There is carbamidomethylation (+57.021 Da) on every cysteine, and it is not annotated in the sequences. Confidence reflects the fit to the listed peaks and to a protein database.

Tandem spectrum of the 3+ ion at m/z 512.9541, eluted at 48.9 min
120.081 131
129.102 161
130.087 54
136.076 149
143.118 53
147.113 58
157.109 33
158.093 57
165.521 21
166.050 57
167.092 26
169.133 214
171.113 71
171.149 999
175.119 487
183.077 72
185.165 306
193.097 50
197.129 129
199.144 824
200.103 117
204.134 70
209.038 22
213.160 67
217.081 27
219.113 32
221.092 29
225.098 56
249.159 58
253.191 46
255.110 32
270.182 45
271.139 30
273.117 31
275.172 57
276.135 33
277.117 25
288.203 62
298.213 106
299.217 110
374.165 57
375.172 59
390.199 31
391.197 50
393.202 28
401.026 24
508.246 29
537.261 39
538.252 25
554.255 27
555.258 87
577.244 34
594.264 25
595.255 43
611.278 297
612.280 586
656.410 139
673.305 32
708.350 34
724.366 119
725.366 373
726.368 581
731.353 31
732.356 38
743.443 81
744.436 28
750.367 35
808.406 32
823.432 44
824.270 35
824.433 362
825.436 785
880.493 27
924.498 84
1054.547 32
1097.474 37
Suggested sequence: AQAVLSSHSPSILAR - good, 90%
Formula: C66H113N21O21
Calculated monoisotopic mass: 1535.8420 Da
Error: -1.0 ppm
Bond coverage: 7 of 14
Source protein: Plasmid-related protein (PMI2435, B4EWQ2)
Taxon: Proteus mirabilis
Observed mass: 1535.840 Da
Stretches of unproven order: A1-Q2, V4-L5, P10-A14
Peak identities:
- 157.11: y1-18
- 158.09: y1-17
- 175.12: y1
- 183.08: b2-17
- 200.10: b2
- 271.14: b3
- 656.41: y6
- 743.44: y7
- 880.49: y8
- 1054.55: y10

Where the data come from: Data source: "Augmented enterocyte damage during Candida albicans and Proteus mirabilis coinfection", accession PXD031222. The study covers Candida albicans and Proteus mirabilis HI4320. Sample details: strain: HI4320; medium: KBM cell culture medium; treatment: none (unconditioned medium); time: 5 h. Protease: trypsin. MS/MS acquired on Q Exactive HF.